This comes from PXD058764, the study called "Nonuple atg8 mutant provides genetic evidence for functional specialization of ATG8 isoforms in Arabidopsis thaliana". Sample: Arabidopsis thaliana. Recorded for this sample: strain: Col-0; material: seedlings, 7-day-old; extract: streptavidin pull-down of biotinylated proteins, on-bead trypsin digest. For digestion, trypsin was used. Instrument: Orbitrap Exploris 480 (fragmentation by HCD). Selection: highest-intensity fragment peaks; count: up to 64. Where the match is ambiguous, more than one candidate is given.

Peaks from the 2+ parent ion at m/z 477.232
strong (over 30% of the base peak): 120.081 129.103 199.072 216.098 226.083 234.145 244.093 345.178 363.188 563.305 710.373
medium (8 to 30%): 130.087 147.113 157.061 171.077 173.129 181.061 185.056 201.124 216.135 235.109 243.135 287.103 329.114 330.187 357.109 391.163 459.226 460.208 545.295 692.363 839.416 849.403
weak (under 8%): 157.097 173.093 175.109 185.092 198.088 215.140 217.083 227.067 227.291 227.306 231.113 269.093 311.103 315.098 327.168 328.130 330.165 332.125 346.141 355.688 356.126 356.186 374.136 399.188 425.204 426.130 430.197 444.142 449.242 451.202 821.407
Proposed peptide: NEFSIESK (possible, 50%) / NEFSLESK (possible, 50%)
Precursor neutral mass: 952.449 Da
Ion assignments, assuming the first: 563.31 y5, 710.37 y6, 234.15 y2, 216.10 a2, 129.10 y1-H2O, 120.08 imm(F), 244.09 b2, 345.18 y3-H2O, 199.07 internal ES-H2O, 363.19 y3, 226.08 b2-H2O, 130.09 y1-NH3, 147.11 y1, 216.14 y2-H2O, 201.12 internal SI, 839.42 y7, 173.13 internal SI-CO, 391.16 b3, 235.11 internal FS, 545.30 y5-H2O, 692.36 y6-H2O, 243.14 internal IE, 330.17 internal SIE, 374.14 b3-NH3, 821.41 y7-H2O, 227.07 b2-NH3, 217.08 internal ES, 215.14 internal IE-CO, 355.69 y6 2+